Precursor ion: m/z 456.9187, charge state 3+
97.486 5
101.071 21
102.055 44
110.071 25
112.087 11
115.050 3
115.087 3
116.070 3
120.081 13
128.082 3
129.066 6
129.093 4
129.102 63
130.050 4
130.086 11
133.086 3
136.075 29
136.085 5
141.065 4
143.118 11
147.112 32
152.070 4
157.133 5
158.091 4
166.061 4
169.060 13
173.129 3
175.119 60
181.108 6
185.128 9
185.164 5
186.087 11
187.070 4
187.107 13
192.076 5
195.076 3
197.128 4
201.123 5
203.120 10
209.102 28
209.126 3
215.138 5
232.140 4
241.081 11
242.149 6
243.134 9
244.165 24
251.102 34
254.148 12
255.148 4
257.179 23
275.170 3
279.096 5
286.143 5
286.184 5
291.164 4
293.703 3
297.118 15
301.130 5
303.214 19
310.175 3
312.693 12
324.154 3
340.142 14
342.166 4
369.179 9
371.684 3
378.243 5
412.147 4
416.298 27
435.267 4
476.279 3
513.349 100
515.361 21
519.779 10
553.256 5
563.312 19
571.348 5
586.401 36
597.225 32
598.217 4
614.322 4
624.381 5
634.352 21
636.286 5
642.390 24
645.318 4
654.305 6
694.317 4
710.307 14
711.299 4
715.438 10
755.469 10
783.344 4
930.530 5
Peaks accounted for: 175.119 [y1 +R]; 303.214 [y2 +K]; 416.298 [y3 +I]; 515.361 [y4 +V]; 586.401 [y5 +A]; 293.703 [y5 2+]; 715.438 [y6 +E]; 930.530 [y8 +NT]; 209.102 [b2 +AH]; 340.142 [b3 +M]; 553.256 [b5 +VN]; 654.305 [b6 +T]; 783.344 [b7 +E]; 158.091 [y1-NH3]; 286.184 [y2-NH3]; 636.286 [b6-H2O]; 181.108 [a2]; 102.055 [immonium E]; 110.071 [immonium H]; 112.087 [immonium R-NH3]
Best match: AHMVNTEAVIKR
Confidence in the match: 0.99
Error: -0.1 ppm
Intensity explained: 30%
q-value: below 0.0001
Precursor neutral mass: 1367.734 Da

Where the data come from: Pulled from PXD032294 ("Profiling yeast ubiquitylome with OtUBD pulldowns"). The material is from Saccharomyces cerevisiae. Conditions of this sample: material: whole cell lysate, affinity pulldown eluate; medium: YPD; time: mid-exponential phase. Proteins were digested with trypsin. Which instrument? Q Exactive.